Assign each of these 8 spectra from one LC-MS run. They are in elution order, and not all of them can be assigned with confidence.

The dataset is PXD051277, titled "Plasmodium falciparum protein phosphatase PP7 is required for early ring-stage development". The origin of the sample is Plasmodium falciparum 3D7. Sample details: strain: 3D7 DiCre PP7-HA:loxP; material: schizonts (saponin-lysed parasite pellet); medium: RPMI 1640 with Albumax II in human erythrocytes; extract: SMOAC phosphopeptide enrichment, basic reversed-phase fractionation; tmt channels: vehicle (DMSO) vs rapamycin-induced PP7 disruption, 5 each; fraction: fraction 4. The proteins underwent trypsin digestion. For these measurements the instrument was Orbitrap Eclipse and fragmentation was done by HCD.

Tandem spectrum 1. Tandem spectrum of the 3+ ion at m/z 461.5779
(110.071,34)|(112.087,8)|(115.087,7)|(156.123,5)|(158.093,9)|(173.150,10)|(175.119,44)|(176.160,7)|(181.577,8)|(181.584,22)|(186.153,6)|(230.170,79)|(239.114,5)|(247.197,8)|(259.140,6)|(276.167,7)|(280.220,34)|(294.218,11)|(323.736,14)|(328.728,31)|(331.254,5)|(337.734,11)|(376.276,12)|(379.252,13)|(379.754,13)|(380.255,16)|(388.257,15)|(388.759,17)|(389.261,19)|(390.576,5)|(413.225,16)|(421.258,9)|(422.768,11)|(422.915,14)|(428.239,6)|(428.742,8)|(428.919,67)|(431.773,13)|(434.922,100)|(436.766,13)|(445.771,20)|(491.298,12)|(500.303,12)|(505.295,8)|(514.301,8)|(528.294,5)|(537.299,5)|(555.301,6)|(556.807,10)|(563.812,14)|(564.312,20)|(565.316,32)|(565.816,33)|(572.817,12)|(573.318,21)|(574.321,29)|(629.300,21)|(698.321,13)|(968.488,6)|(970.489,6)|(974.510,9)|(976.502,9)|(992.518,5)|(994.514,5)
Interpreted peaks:
175.119 → y1
276.167 → y2
413.225 → y3
629.300 → y5
294.218 → b1^2
158.093 → y1-NH3
259.140 → y2-NH3
698.321 → y6-H3PO4
328.728 → b2-H3PO4^2
436.766 → b4-H3PO4^2
505.295 → b5-H3PO4^2
428.919 → p-H3PO4^3
110.071 → imm(H)
112.087 → imm(R-NH3)
230.170 → whole tag
Rank 1: [+229.1629]-K[+229.1629]S[+79.9663]SEHTR, high
Modified residues: a TMT 6/10/11-plex tag on the N-terminus, a TMT 6/10/11-plex tag on K1 and phosphorylation on S2
Chemical formula: C49[13C]8H98N15[15N]2O20P
Precursor error: -0.1 ppm

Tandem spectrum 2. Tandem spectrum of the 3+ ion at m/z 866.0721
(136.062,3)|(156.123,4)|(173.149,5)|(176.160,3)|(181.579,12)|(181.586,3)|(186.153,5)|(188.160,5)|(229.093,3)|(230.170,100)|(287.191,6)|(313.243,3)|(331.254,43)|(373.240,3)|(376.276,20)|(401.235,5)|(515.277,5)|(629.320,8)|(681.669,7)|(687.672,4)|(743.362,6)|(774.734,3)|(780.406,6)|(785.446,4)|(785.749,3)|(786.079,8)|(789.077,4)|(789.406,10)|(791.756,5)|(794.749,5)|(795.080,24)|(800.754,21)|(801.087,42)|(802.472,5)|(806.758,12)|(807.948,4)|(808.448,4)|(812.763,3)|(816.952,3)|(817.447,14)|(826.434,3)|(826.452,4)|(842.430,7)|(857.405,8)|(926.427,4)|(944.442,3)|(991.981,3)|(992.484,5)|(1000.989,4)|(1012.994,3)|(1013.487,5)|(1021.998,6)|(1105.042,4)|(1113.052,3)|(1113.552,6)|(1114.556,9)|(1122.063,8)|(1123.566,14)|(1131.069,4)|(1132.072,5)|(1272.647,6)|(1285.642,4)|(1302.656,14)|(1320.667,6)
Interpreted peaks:
376.276 → y1
287.191 → b1
401.235 → b2
515.277 → b3
629.320 → b4
743.362 → b5
857.405 → b6
944.442 → b7
802.472 → y5-H3PO4
992.484 → y15-H3PO4^2
926.427 → b7-H2O
373.240 → a2
230.170 → whole tag
Rank 1: [+229.1629]-GNNNNNSNTTS[+79.9663]RLSS[+79.9663]NRK[+229.1629], very low; [+229.1629]-GNNNNNSNT[+79.9663]TSRLSS[+79.9663]NRK[+229.1629], very low; [+229.1629]-GNNNNNSNTTS[+79.9663]RLS[+79.9663]SNRK[+229.1629], very low; [+229.1629]-GNNNNNSNT[+79.9663]TSRLS[+79.9663]SNRK[+229.1629], very low
Localization is not certain.

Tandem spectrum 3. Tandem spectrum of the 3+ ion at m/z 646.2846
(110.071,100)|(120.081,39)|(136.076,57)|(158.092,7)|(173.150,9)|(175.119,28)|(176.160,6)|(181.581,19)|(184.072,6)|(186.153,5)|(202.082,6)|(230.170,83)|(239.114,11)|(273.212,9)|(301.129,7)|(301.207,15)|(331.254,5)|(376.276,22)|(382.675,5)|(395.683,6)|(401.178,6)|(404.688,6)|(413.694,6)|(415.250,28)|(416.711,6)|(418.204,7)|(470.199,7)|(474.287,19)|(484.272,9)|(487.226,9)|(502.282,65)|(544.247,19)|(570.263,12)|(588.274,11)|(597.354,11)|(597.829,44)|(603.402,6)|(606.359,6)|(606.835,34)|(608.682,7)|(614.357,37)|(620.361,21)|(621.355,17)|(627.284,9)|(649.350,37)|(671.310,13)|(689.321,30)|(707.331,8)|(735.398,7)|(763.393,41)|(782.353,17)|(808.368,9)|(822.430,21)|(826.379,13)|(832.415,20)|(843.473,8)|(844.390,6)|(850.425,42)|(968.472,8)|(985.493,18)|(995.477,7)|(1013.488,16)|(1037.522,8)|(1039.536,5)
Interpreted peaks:
175.119 → y1
418.204 → y3
301.207 → b1
415.250 → b2
502.282 → b3
649.350 → b4
763.393 → b5
850.425 → b6
1013.488 → b7
158.092 → y1-NH3
401.178 → y3-NH3
487.226 → y4-H3PO4
588.274 → y5-H3PO4
689.321 → y6-H3PO4
826.379 → y7-H3PO4
413.694 → y7-H3PO4^2
484.272 → b3-H2O
832.415 → b6-H2O
995.477 → b7-H2O
273.212 → a1
474.287 → a3
621.355 → a4
735.398 → a5
822.430 → a6
985.493 → a7
184.072 → int. NS-H2O
202.082 → int. NS
239.114 → int. HT
301.129 → int. YH
110.071 → imm(H)
120.081 → imm(F)
136.076 → imm(Y)
230.170 → whole tag
Rank 1: [+229.1629]-ANSFNSYHTTS[+79.9663]NER, fairly high; [+229.1629]-ANSFNSYHTT[+79.9663]SNER, very low
Localization is not certain.
Modified residues: a TMT 6/10/11-plex tag on the N-terminus and phosphorylation on S11
Chemical formula: C75[13C]4H119N23[15N]O31P
Precursor error: +0.2 ppm

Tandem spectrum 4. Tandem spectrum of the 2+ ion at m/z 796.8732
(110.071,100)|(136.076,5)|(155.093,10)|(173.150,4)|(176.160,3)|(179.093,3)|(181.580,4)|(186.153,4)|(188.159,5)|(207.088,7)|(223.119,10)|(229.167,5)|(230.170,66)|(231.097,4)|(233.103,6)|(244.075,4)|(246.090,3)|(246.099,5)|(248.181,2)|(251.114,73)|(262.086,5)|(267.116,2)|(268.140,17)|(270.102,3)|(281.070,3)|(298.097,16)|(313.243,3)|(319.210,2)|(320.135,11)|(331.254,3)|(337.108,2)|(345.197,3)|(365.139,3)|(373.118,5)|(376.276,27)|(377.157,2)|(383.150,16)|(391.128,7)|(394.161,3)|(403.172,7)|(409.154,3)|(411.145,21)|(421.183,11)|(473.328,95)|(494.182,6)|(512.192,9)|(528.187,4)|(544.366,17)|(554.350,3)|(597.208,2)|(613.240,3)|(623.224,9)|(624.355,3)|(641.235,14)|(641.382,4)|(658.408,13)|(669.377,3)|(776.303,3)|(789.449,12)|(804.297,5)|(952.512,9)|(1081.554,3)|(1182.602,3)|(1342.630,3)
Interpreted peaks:
376.276 → y1
473.328 → y2
544.366 → y3
658.408 → y4
789.449 → y5
952.512 → y6
1081.554 → y7
1182.602 → y8
1342.630 → y9
251.114 → b2
411.145 → b3
512.192 → b4
641.235 → b5
804.297 → b6
641.382 → y4-NH3
233.103 → b2-H2O
494.182 → b4-H2O
623.224 → b5-H2O
223.119 → a2
383.150 → a3
613.240 → a5
776.303 → a6
231.097 → int. TE
244.075 → int. C[+57.0215]T-H2O
246.090 → int. MN
262.086 → int. C[+57.0215]T
270.102 → int. HC[+57.0215]-CO
298.097 → int. HC[+57.0215]
373.118 → int. C[+57.0215]TE-H2O
391.128 → int. C[+57.0215]TE
394.161 → int. TEY
409.154 → int. YMN
528.187 → int. HC[+57.0215]TE
110.071 → imm(H)
136.076 → imm(Y)
230.170 → whole tag
Rank 1: [+42.0106]-AHC[+57.0215]TEYMNAPK[+229.1629], high
Modified residues: acetylation on the N-terminus, carbamidomethylation on C3 and a TMT 6/10/11-plex tag on K11
Chemical formula: C65[13C]4H106N17[15N]O21S2
Precursor error: -0.5 ppm

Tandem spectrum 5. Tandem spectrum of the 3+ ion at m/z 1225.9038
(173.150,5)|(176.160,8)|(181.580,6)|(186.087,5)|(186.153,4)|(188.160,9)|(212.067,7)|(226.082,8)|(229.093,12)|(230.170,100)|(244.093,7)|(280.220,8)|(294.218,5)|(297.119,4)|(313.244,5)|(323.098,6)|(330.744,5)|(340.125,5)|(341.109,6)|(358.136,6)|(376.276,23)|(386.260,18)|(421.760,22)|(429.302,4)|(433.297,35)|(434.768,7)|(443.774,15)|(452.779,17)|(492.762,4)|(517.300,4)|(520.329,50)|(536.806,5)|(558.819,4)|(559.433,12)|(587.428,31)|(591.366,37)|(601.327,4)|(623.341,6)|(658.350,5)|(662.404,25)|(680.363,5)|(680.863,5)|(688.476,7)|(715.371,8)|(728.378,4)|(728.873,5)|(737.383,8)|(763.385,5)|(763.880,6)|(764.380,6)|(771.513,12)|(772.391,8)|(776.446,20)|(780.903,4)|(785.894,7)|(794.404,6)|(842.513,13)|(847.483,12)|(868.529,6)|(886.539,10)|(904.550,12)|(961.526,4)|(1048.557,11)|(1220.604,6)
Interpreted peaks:
376.276 → y1
433.297 → y2
520.329 → y3
591.366 → y4
662.404 → y5
776.446 → y6
847.483 → y7
961.526 → y8
1048.557 → y9
1220.604 → y11
587.428 → b1
294.218 → b1^2
688.476 → b2
904.550 → b4
452.779 → b4^2
517.300 → b5^2
771.513 → b3-H2O
386.260 → b3-H2O^2
886.539 → b4-H2O
443.774 → b4-H2O^2
558.819 → b6-H3PO4^2
623.341 → b7-H3PO4^2
680.363 → b8-H3PO4^2
737.383 → b9-H3PO4^2
794.404 → b10-H3PO4^2
559.433 → a1
186.087 → int. AN
226.082 → int. EN-H2O
229.093 → int. NN
244.093 → int. EN
340.125 → int. ENN-H2O
358.136 → int. ENN
230.170 → whole tag
680.863 → b8-H3PO4^2 isotope
Rank 1: [+229.1629]-K[+229.1629]TTDET[+79.9663]ENNNVENNEANGDSNANAASGK[+229.1629], fairly high; [+229.1629]-K[+229.1629]TT[+79.9663]DETENNNVENNEANGDSNANAASGK[+229.1629], very low
Localization is not certain.
Modified residues: a TMT 6/10/11-plex tag on the N-terminus, a TMT 6/10/11-plex tag on K1, phosphorylation on T6 and a TMT 6/10/11-plex tag on K28
Chemical formula: C135[13C]12H239N41[15N]3O63P
Precursor error: -0.2 ppm

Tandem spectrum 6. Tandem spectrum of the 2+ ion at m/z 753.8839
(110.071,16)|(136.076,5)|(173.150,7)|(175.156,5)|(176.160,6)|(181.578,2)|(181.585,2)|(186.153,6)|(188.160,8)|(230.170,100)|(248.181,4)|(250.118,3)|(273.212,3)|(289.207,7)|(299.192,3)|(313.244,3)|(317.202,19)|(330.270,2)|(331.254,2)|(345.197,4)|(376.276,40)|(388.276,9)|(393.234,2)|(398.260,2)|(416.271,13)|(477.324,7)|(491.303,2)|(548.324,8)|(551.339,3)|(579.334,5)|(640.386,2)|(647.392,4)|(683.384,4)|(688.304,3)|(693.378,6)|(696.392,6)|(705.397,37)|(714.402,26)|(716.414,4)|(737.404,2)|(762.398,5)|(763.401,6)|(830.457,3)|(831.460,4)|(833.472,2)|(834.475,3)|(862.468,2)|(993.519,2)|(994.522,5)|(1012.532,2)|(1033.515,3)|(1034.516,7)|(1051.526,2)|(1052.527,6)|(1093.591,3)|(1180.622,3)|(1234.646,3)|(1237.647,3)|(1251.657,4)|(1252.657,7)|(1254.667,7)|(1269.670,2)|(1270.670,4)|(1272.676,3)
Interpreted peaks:
376.276 → y1
491.303 → y2
548.324 → y3
647.392 → y4
317.202 → b1
416.271 → b2
579.334 → b3
693.378 → b4
716.414 → y5-H3PO4
830.457 → y6-H3PO4
993.519 → y7-H3PO4
398.260 → b2-H2O
762.398 → b5-H3PO4
1033.515 → b8-H3PO4
289.207 → a1
388.276 → a2
551.339 → a3
136.076 → imm(Y)
230.170 → whole tag
Rank 1: [+229.1629]-SVYNS[+79.9663]VGDK[+229.1629], high
Modified residues: a TMT 6/10/11-plex tag on the N-terminus, phosphorylation on S5 and a TMT 6/10/11-plex tag on K9
Chemical formula: C57[13C]8H106N13[15N]2O23P
Precursor error: -0.0 ppm

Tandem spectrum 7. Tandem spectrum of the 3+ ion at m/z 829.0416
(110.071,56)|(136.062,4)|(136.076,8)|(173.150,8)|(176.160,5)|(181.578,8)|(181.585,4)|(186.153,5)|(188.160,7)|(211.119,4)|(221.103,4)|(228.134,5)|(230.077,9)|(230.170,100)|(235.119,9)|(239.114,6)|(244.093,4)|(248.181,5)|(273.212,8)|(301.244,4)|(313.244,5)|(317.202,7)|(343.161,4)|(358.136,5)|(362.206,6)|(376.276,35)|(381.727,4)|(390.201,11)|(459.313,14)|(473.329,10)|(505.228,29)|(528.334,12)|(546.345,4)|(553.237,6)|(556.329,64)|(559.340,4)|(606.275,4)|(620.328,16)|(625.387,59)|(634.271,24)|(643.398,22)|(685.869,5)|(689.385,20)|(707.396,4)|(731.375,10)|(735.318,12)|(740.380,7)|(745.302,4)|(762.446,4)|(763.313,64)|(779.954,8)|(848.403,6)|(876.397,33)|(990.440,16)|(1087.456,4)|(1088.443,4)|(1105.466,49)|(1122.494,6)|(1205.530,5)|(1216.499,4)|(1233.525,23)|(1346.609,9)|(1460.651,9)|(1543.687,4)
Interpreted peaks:
376.276 → y1
707.396 → y4
390.201 → b1
505.228 → b2
634.271 → b3
763.313 → b4
876.397 → b5
990.440 → b6
1105.466 → b7
1233.525 → b8
1346.609 → b9
1460.651 → b10
459.313 → y2-CH4SO
546.345 → y3-CH4SO
643.398 → y4-CH4SO
689.385 → y4-H2O
1122.494 → y7-NH3
745.302 → b4-H2O
1087.456 → b7-H2O
1088.443 → b7-NH3
1216.499 → b8-NH3
1543.687 → b11-H3PO4
362.206 → a1
606.275 → a3
735.318 → a4
848.403 → a5
1205.530 → a8
228.134 → int. LN
230.077 → int. ND
235.119 → int. HP
244.093 → int. DQ
343.161 → int. LND
358.136 → int. NDQ
110.071 → imm(H)
230.170 → whole tag
Rank 1: [+229.1629]-C[+57.0215]DEELNDQLNT[+79.9663]HPSM[+15.9949]K[+229.1629], medium; [+229.1629]-C[+57.0215]DEELNDQLNTHPS[+79.9663]M[+15.9949]K[+229.1629], very low
Localization is not certain.

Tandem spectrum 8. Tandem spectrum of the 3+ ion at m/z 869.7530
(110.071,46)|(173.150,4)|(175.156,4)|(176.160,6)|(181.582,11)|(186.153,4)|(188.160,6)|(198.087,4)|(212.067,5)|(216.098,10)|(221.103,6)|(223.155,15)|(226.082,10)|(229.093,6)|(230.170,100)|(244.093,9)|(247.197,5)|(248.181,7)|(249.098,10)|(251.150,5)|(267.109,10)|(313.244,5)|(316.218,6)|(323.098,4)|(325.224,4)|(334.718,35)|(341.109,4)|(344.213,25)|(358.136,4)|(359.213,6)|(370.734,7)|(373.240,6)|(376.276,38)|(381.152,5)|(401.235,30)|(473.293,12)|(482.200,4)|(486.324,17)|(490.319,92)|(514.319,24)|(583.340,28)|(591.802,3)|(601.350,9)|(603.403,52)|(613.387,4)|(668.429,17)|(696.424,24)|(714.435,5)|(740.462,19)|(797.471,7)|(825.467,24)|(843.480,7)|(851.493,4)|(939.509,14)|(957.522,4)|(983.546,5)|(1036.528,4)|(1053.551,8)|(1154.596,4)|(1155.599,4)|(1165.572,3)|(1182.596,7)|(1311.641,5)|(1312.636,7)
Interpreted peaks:
376.276 → y1
490.319 → y2
603.403 → y3
740.462 → y4
370.734 → y4^2
983.546 → y6
344.213 → b1
401.235 → b2
514.319 → b3
473.293 → y2-NH3
851.493 → y5-H2O
583.340 → b4-H3PO4
696.424 → b5-H3PO4
825.467 → b6-H3PO4
939.509 → b7-H3PO4
1053.551 → b8-H3PO4
1182.596 → b9-H3PO4
1311.641 → b10-H3PO4
316.218 → a1
373.240 → a2
486.324 → a3
198.087 → int. NT-H2O
216.098 → int. NT
223.155 → int. HI-CO
226.082 → int. EN-H2O
229.093 → int. NN
244.093 → int. EN
249.098 → int. EH-H2O
251.150 → int. HI
267.109 → int. EH
358.136 → int. ENN
381.152 → int. NEH
482.200 → int. TNEH
110.071 → imm(H)
230.170 → whole tag
1312.636 → b10-H3PO4 isotope
Rank 1: [+229.1629]-NGIS[+79.9663]LENNEENTNEHINK[+229.1629], medium; [+229.1629]-NGISLENNEENT[+79.9663]NEHINK[+229.1629], very low
Localization is not certain.